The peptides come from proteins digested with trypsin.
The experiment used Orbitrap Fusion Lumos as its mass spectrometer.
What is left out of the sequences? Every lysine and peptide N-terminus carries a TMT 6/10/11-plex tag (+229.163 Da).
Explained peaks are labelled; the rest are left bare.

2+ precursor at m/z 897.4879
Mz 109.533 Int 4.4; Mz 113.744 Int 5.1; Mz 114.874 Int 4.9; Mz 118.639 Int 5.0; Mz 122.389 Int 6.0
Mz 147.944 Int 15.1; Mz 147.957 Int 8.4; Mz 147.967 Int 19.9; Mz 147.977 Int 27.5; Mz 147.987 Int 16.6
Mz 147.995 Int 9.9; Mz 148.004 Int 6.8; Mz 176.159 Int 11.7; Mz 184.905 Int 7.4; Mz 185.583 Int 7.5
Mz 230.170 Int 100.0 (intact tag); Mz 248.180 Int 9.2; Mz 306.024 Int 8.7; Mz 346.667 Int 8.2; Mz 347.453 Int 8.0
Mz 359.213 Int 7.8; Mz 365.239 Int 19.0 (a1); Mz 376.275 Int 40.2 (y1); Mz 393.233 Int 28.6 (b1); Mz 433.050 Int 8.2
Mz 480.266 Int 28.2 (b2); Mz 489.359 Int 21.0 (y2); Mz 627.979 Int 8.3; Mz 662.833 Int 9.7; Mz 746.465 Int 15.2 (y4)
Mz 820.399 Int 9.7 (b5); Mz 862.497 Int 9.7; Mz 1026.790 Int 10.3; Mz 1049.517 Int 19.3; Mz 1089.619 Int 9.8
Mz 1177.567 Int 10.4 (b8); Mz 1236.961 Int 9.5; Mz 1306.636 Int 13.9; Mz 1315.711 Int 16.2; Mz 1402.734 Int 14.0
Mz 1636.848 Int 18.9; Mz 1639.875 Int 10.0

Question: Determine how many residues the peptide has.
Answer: Residues: 11.

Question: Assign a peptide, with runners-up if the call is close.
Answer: YSPENLDEQIK
Chance of being right: 0.99

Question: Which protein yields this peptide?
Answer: Complex I assembly factor ACAD9, mitochondrial (A0A8C0NPI6), residues 589 to 599; it is shared, with other genes numbering 4.

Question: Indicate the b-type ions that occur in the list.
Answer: b1, b2, b5 and b8.

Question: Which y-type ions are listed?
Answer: y1, y2 and y4.

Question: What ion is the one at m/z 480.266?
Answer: m/z: 480.266 | Ion: b2 | Description: the first 2 residues (YS), charge 1+